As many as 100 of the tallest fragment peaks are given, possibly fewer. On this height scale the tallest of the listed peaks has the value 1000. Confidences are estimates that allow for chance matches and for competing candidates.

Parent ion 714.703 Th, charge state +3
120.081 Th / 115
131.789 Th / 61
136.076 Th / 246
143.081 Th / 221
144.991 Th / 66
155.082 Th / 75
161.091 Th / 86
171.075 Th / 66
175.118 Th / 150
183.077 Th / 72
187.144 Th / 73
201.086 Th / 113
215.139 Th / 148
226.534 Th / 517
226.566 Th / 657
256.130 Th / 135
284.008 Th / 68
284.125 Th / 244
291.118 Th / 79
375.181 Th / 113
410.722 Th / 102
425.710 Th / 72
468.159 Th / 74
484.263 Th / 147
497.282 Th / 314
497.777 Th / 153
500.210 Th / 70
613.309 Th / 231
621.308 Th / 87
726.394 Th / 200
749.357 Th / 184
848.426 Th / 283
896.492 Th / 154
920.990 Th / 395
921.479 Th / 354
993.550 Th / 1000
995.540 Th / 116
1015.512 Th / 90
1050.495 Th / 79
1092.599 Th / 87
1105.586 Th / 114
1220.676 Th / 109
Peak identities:
* 993.550 = y9+
* 920.990 = y17++
* 497.282 = y9++
* 284.125 = b3-H2O+
* 613.309 = y5+
* 726.394 = y6+
* 896.492 = y8+
* 175.118 = y1+
* 484.263 = y4+
* 201.086 = b2+
* 1220.676 = y11+
* 1092.599 = y10+
* 1050.495 = b10+
* 155.082 = int PG
* 183.077 = b2-H2O+
Candidate sequences:
  (ac)-ASTPTDGHLQVPGLLEATHR, very high, 99%
Elemental formula: C92H148N28O31 | Matched intensity: 44% | Bond coverage: 10 of 19 | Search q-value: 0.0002 | Neutral mass: 2141.087 Da

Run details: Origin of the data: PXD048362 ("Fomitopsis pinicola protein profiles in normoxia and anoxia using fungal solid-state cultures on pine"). Species sampled: Fomitopsis pinicola. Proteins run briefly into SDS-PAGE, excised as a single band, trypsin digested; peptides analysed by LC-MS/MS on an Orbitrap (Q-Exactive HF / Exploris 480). The protease here was trypsin. Mass spectrometer: Orbitrap Exploris 480.